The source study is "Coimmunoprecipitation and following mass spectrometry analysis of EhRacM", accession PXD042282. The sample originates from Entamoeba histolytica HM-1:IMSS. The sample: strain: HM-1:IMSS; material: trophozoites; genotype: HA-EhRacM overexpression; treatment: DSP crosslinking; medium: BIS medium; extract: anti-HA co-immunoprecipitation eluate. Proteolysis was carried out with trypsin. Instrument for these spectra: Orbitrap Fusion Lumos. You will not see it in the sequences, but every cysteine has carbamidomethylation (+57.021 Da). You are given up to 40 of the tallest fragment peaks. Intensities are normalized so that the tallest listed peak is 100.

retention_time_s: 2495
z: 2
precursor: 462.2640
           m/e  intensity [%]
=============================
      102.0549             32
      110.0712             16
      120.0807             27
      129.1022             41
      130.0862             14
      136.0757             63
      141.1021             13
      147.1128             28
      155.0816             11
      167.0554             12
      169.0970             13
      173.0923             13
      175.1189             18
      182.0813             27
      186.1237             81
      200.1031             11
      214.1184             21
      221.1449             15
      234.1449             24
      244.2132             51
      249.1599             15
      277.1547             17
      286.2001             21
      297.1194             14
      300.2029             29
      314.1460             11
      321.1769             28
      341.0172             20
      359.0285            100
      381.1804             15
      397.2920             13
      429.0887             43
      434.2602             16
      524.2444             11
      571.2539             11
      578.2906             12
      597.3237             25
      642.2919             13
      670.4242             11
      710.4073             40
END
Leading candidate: NVIYISSK
Probability: 0.99
Could also be: none close
PTMs: none
Molecular formula: C42H70N10O13
Share of listed intensity explained: 38%
Bonds covered: 6 of 7
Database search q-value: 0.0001
Protein: Uncharacterized protein (EHI_177500, C4LY53)
Position in protein: 93-100
Residues whose order the peaks leave open: N1-V2
Annotated peaks: {"129.10": "y1-H2O", "130.09": "y1-NH3", "136.08": "immonium Y", "147.11": "y1", "186.12": "a2", "214.12": "b2", "234.14": "y2", "321.18": "y3", "434.26": "y4", "597.32": "y5", "710.41": "y6"}